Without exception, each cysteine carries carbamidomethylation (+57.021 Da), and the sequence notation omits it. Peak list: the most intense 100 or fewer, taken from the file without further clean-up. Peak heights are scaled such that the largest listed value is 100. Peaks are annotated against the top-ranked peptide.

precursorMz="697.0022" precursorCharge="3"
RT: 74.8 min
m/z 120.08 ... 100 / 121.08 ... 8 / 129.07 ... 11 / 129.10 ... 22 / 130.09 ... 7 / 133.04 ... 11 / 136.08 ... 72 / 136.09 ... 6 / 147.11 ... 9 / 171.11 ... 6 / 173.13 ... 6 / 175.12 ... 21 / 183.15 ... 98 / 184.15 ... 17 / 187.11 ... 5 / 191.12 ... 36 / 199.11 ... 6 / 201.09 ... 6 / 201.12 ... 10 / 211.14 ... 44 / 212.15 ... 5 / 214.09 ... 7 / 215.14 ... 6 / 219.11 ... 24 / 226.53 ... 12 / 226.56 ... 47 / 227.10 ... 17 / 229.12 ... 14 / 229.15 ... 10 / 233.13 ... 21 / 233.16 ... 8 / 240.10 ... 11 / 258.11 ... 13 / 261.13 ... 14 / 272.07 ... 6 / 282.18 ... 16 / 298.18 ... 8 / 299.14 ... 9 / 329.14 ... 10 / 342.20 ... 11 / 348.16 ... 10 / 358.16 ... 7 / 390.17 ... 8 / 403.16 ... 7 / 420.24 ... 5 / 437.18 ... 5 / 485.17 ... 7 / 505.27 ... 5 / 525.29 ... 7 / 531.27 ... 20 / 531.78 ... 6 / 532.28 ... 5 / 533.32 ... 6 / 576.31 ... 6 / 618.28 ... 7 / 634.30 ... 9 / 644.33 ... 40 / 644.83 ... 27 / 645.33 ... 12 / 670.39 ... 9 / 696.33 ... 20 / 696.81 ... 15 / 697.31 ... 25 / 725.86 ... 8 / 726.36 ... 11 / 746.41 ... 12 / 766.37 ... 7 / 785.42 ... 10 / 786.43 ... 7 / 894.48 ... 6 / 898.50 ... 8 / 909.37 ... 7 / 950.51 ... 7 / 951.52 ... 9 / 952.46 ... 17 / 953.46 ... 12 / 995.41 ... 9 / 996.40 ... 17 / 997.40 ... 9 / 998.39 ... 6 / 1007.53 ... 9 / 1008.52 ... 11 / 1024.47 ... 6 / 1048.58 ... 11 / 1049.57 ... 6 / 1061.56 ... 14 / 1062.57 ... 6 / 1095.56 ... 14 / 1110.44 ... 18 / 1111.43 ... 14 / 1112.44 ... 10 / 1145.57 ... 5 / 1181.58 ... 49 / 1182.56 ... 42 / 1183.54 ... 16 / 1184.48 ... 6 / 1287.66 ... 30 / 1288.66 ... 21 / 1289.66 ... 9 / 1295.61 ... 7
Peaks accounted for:
m/z 147.11: y1
m/z 420.24: y4
m/z 533.32: y5
m/z 670.39: y6
m/z 785.42: y7
m/z 898.50: y8
m/z 1061.56: y9
m/z 1287.66: y11
m/z 644.33: y11²⁺
m/z 725.86: y12²⁺
m/z 219.11: b2
m/z 348.16: b3
m/z 129.10: y1-H2O
m/z 130.09: y1-NH3
m/z 229.15: y2-NH3
m/z 191.12: a2
m/z 329.14: int. AEQ
m/z 390.17: int. YPE
m/z 618.28: int. PEYLN[Deamidated]
m/z 120.08: imm(F)
m/z 136.08: imm(Y)
m/z 121.08: imm(F)+i
m/z 644.83: y11²⁺+i
m/z 645.33: y11²⁺+2i
m/z 726.36: y12²⁺+i
m/z 1062.57: y9+i
m/z 1288.66: y11+i
m/z 1289.66: y11+2i
First choice: FAEQYYPEYLN[Deamidated]HLSSVK (99%)
Mods: deamidation on N11; Elemental formula: C98H137N21O30; Mass error: +0.4 ppm; Explained intensity: 36%; Cleavages seen: 11 of 16

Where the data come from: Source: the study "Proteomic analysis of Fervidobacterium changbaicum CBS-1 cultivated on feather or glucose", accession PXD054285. The sample originates from Fervidobacterium changbaicum. The sample: strain: CBS-1; genome: CP026721. The digesting enzyme was trypsin. The data come from Orbitrap Exploris 480.